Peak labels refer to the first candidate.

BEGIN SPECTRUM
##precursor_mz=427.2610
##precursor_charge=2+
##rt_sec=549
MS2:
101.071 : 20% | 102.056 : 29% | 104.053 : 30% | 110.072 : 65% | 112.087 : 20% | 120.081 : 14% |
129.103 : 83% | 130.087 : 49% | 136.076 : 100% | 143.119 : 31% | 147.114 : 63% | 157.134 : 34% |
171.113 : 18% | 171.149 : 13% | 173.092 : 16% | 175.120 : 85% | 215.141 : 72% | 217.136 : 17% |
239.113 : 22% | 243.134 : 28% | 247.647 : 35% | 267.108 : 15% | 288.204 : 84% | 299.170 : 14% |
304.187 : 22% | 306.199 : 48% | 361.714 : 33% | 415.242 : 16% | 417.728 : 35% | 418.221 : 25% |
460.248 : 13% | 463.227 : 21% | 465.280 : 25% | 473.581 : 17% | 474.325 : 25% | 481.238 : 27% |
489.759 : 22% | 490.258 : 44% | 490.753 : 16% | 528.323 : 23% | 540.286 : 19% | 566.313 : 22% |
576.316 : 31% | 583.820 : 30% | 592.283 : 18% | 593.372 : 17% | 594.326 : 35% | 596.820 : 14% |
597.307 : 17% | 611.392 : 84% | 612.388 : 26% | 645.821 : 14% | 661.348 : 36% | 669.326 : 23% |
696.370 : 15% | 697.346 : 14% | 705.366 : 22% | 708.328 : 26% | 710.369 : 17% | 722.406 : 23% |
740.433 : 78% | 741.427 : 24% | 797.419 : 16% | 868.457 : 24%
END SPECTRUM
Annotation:
m/z 102.056: imm E
m/z 110.072: imm H
m/z 129.103: y(1)-H2O
m/z 130.087: y(1)-NH3
m/z 147.114: y(1)
m/z 215.141: a(2)
m/z 243.134: b(2)
m/z 306.199: y(5)²⁺
m/z 361.714: y(6)-H2O²⁺
m/z 463.227: b(4)-H2O
m/z 474.325: y(4)
m/z 481.238: b(4)
m/z 576.316: b(5)-H2O
m/z 593.372: y(5)-H2O
m/z 594.326: b(5)
m/z 611.392: y(5)
m/z 722.406: y(6)-H2O
m/z 740.433: y(6)
Putative IDs:
* IEHTLLK (near certain, 99%)
Calculated monoisotopic mass: 852.5069 Da | Precursor mass error: +0.6 ppm | Protein's organism: Acididesulfobacillus acetoxydans | Precursor neutral mass: 852.507 Da | Order taken from the database: none

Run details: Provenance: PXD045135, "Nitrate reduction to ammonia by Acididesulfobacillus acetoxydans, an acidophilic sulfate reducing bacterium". Sample source (organism): Acididesulfobacillus acetoxydans. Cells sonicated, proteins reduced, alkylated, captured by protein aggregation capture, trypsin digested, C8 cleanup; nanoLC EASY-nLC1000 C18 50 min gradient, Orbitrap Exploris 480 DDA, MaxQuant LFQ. The sample: strain: DSM 29876; material: cells; medium: anoxic basal medium with glycerol and yeast extract; time: mid-exponential phase; treatment: nitrate as electron acceptor (20 mM nitrate). Digestion of the proteins employed trypsin. MS2 spectra: HCD, acquired on Orbitrap Exploris 480.